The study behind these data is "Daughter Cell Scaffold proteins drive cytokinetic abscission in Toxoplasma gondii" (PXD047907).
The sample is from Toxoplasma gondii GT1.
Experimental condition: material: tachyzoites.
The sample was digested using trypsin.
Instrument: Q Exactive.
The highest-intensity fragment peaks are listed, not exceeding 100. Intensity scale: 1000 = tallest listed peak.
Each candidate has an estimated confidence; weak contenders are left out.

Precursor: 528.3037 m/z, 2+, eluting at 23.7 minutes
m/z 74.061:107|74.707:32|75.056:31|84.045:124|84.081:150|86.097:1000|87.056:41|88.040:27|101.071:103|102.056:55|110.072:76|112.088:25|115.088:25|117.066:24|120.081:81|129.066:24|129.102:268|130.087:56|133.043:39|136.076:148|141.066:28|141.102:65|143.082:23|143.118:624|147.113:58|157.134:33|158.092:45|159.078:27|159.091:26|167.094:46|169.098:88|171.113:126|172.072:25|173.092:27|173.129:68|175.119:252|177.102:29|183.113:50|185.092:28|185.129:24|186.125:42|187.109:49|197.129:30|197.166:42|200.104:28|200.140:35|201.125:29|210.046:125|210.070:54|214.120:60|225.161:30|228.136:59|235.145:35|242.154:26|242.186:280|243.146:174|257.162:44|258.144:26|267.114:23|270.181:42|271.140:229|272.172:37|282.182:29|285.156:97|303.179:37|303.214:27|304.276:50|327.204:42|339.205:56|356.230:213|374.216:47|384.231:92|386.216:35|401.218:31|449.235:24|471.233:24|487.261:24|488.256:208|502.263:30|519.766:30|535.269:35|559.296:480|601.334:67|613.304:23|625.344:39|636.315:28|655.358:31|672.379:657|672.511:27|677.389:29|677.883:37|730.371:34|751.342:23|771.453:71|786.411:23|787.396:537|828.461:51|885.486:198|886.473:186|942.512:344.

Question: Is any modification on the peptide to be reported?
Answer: No.

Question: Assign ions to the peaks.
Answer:
175.119 y1 +R
303.179 y2 +Q
374.216 y3 +A
488.256 y4 +N
559.296 y5 +A
672.379 y6 +L
771.453 y7 +V
828.461 y8 +G
885.486 y9 +G
942.512 y10 +G
171.113 b2 +IG
228.136 b3 +G
285.156 b4 +G
384.231 b5 +V
158.092 y1-NH3
471.233 y4-NH3
655.358 y6-NH3
143.118 a2
200.140 a3
257.162 a4
356.230 a5
157.134 internal LA-CO
172.072 internal GGG
185.129 internal LA
200.104 internal AQ
214.120 internal GGV
270.181 internal GVL
271.140 internal GGGV
327.204 internal GGVL
84.045 Q-NH3 immonium
86.097 L/I immonium
87.056 N immonium
101.071 Q immonium
112.088 R-NH3 immonium

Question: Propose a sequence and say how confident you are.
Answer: IGGGVLANAQR
Probability: 99%

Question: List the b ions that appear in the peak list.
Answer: b2, b3, b4 and b5.

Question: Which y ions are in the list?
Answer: y1, y2, y3, y4, y5, y6, y7, y8, y9 and y10.

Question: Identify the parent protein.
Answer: 5'-nucleotidase, C-terminal domain-containing protein (TGGT1_216810, S7ULY6), residues 215 to 225.

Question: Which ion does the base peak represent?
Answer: The ion observed at m/z 86.097 is L/I immonium. It represents the immonium ion of leucine or isoleucine.